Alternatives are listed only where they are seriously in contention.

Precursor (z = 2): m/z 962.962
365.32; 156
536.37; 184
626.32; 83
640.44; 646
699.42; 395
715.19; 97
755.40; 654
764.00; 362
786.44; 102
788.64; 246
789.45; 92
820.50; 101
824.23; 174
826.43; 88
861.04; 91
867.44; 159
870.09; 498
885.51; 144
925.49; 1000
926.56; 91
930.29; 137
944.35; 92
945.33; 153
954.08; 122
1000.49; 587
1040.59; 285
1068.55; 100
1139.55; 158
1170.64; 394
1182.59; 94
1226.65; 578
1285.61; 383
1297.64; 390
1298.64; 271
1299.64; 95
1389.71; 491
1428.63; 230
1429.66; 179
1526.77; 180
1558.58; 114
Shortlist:
1. ADVLHYSVDGLN[Deamidated]NFGFR (confidence 98%)
Modifications: deamidation on N12; Theoretical neutral mass: 1923.9115 Da; Measured neutral mass: 1923.909 Da
Interpreted peaks: 536.37 (b5), 640.44 (y5), 699.42 (b6), 755.40 (y6), 764.00 (y13++), 786.44 (b7), 820.50 (y14++), 861.04 (y15-H2O++), 870.09 (y15++), 885.51 (b8), 925.49 (y8), 926.56 (y8 13C), 954.08 (prec-H2O++), 1000.49 (b9), 1040.59 (y9), 1139.55 (y10), 1170.64 (b11), 1226.65 (y11), 1285.61 (b12), 1389.71 (y12), 1526.77 (y13)

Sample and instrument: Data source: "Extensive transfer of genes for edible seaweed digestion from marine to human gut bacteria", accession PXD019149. Sample organism: Bacteroides thetaiotaomicron. Enzyme used for proteolysis: trypsin. MS instrument: LTQ Orbitrap Classic | fragmentation: CID. Expect fragment mass errors of up to 0.5 m/z.